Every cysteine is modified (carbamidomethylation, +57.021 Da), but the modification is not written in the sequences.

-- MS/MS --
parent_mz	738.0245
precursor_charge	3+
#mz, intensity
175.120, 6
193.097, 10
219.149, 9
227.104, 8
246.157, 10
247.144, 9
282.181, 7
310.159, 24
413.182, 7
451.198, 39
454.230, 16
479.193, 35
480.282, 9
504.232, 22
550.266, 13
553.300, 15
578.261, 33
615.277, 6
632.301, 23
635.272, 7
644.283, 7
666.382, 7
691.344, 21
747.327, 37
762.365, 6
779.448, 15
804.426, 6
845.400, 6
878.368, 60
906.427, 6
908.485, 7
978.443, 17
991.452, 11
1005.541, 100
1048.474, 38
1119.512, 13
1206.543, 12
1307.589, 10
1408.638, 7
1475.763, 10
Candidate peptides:
1. (-17.03)-QFGYVILTTSAGIMDQEEAR (confidence 0.99)
Chemical formula: C97H150N24O33S
Precursor error: -0.1 ppm
Share of listed intensity explained: 54%
Backbone bonds with an ion: 14 of 19
From protein: 40S ribosomal protein S22 (SMACR_02193, A0A8S8ZTY7)
Residues: 98-117
Protein's organism: Sordaria macrospora
Neutral mass: 2211.052 Da
Order taken from the database: Q1-Y4, Q16-E18
Interpreted peaks: y1 = 175.120 | y2 = 246.157 | a4 = 451.198 | b4 = 479.193 | a5 = 550.266 | b5 = 578.261 | y5-NH3 = 615.277 | y5 = 632.301 | b6 = 691.344 | y6 = 747.327 | b7 = 804.426 | y7 = 878.368 | y8 = 991.452 | y9 = 1048.474 | y10 = 1119.512 | y11 = 1206.543 | y12 = 1307.589 | y13 = 1408.638

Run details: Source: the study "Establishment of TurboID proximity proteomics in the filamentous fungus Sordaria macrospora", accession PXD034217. Sampled organism(s): Sordaria macrospora. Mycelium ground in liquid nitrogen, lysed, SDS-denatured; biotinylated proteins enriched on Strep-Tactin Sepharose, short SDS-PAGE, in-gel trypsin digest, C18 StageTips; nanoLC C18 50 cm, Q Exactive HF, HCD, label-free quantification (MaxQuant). The sample: material: mycelium; medium: Sordaria Westergaard's medium with 50 nM biotin and 40 mg/L arginine; time: 4 days growth; treatment: biotin boost 10 µM, 30 min; extract: biotin affinity purification (Strep-Tactin). Digestion enzyme: trypsin. Measurements were performed with Q Exactive HF as the instrument. Where isotope peaks gave a fragment's charge, it was converted to its singly charged m/z.